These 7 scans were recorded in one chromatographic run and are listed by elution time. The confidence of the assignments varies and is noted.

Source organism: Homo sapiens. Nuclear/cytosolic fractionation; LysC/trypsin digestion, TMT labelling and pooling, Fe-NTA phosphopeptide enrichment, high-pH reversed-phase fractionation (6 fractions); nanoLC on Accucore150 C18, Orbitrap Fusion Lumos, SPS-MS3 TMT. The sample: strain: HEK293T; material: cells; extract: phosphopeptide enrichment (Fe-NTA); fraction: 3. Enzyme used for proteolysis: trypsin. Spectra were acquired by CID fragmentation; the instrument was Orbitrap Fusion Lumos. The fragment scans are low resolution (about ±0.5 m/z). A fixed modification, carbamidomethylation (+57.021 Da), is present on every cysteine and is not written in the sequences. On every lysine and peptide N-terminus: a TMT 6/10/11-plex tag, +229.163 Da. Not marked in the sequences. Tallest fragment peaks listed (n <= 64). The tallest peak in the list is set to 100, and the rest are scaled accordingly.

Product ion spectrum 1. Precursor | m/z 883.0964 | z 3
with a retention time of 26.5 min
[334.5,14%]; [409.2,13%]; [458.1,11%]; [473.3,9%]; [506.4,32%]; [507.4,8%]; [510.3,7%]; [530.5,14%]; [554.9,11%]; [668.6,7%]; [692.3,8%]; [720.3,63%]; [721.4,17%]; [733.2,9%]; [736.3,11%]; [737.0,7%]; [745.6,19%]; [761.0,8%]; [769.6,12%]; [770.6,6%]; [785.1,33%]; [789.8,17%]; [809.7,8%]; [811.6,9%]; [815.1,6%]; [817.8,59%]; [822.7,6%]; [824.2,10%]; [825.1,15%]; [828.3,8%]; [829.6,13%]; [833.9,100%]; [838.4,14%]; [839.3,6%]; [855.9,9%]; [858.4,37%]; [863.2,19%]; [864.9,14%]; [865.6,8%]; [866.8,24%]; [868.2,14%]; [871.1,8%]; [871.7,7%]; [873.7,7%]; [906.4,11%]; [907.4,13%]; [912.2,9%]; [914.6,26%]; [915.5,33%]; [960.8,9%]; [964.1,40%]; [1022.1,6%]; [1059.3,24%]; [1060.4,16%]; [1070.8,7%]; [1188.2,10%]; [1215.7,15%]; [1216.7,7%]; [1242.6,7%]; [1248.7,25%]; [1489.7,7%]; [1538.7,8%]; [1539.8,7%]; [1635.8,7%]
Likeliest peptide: not identified

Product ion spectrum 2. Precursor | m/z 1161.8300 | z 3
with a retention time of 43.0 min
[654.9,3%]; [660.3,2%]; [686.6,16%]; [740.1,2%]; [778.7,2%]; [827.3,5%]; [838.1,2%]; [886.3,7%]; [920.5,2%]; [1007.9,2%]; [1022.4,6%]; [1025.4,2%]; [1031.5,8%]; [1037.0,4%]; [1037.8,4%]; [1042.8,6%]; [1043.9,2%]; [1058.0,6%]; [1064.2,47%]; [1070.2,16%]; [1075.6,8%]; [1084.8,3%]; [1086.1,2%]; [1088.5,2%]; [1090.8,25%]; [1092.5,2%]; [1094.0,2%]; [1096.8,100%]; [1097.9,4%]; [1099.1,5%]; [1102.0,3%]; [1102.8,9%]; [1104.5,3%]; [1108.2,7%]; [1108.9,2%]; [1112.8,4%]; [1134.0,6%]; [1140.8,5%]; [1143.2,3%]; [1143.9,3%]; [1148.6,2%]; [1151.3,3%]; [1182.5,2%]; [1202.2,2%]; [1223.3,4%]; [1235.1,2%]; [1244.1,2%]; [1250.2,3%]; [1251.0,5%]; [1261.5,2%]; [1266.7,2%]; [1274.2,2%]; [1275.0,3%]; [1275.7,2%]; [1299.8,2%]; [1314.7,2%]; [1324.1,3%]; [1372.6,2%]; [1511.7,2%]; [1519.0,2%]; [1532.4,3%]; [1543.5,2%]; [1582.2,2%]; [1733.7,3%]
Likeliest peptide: unidentified

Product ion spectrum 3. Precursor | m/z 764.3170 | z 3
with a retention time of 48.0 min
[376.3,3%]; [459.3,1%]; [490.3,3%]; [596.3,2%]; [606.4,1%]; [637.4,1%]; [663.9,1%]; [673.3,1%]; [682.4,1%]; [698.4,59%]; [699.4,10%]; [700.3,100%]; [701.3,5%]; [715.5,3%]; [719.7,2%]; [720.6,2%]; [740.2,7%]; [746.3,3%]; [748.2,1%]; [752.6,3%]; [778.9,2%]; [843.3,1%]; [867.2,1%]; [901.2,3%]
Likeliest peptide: VEM(ox)YS(ph)GSDDDDDFNK
ID confidence: 45%
Also possible: VEM(ox)YSGS(ph)DDDDDFNK (confidence 40%)
Protein: Eukaryotic translation initiation factor 5B (EIF5B, O60841)
Fragment matches for the leading candidate:
* 376.3 = y1
* 490.3 = y2
* 752.6 = y4
* 778.9 = b12-H3PO4 2+
* 901.2 = b13 2+

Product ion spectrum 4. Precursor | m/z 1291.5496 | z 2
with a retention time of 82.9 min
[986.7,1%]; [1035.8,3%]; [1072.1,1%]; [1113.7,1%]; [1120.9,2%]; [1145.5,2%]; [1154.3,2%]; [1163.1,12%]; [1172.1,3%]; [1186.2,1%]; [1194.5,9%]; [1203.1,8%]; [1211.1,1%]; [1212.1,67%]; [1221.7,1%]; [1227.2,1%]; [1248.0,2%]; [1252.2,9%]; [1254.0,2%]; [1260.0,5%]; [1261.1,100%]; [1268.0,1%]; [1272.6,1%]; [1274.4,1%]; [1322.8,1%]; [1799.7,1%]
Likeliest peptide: not identified

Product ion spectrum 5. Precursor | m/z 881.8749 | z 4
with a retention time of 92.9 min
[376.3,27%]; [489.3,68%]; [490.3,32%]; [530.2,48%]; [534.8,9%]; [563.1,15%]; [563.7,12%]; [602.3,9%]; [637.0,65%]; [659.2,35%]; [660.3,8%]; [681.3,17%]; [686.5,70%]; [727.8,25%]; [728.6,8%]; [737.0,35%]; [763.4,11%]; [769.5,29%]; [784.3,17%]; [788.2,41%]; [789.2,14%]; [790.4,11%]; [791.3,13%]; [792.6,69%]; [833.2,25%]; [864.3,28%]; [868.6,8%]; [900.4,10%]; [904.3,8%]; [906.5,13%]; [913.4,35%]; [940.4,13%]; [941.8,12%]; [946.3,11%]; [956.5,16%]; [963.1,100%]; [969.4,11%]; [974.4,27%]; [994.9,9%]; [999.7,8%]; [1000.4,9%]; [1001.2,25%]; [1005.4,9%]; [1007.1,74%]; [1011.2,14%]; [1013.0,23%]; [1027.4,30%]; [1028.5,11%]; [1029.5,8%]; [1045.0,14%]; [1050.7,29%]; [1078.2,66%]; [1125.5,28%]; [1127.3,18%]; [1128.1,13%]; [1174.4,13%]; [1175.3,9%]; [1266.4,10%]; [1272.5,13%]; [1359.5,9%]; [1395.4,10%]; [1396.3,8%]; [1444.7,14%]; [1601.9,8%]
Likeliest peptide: none found

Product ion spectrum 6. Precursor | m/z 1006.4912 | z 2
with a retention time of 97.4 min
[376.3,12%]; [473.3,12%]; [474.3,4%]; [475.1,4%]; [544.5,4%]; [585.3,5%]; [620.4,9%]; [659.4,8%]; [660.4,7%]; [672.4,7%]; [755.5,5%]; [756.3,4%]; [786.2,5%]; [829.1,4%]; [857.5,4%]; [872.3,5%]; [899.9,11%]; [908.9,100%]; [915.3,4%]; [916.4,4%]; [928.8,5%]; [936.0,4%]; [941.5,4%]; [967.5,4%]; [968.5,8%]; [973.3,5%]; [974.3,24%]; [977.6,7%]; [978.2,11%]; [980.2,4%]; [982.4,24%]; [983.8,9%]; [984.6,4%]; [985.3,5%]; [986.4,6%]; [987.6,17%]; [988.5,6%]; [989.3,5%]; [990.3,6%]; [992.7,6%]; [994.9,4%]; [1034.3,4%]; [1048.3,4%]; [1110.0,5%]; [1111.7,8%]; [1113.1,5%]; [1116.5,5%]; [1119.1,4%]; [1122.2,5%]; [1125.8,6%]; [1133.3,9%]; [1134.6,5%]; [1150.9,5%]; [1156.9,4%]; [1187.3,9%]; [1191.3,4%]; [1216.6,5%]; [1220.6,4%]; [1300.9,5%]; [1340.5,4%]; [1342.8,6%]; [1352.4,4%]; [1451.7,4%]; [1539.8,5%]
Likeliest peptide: unassigned

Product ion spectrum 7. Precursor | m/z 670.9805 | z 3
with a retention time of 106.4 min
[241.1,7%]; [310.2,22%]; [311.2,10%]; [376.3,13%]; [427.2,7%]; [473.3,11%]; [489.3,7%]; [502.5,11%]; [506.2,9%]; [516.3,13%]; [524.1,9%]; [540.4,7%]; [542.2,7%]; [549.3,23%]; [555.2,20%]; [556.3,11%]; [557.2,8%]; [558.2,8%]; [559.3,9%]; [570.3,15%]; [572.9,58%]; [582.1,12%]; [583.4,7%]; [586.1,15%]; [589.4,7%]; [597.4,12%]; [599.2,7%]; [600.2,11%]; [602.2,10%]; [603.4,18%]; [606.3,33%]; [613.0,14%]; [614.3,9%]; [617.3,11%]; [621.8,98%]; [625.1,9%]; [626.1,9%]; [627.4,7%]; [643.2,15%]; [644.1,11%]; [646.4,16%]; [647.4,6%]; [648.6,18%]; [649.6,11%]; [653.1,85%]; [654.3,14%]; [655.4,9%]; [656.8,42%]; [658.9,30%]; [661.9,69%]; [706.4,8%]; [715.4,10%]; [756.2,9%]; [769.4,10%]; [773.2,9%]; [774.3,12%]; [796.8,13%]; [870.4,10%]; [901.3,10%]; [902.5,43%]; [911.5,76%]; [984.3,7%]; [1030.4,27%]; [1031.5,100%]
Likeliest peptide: no peptide assigned